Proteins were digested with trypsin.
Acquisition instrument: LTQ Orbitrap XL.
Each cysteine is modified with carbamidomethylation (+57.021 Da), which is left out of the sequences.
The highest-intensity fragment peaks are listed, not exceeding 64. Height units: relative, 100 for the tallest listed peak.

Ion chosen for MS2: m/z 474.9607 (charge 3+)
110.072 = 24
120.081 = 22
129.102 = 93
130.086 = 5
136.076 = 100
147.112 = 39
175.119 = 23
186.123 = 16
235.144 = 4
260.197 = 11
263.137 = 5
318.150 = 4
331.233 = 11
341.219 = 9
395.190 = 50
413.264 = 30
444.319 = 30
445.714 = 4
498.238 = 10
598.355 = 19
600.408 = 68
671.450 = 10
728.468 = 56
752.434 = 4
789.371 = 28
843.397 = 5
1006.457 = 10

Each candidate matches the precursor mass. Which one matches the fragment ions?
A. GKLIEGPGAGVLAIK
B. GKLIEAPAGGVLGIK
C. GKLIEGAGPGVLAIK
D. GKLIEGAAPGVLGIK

GKLIEGPGAGVLAIK, candidate A. Counting the matched b and y ions gives 11 for A, 3 for B, 8 for C and 5 for D.

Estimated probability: 99%
Peaks accounted for: 129.102 -> y(1)-H2O, 130.086 -> y(1)-NH3, 147.112 -> y(1), 186.123 -> b(2), 260.197 -> y(2), 331.233 -> y(3), 341.219 -> internal-AGVL, 413.264 -> y(9)++, 444.319 -> y(4), 598.355 -> b(6), 600.408 -> y(6), 671.450 -> y(7), 728.468 -> y(8), 752.434 -> b(8)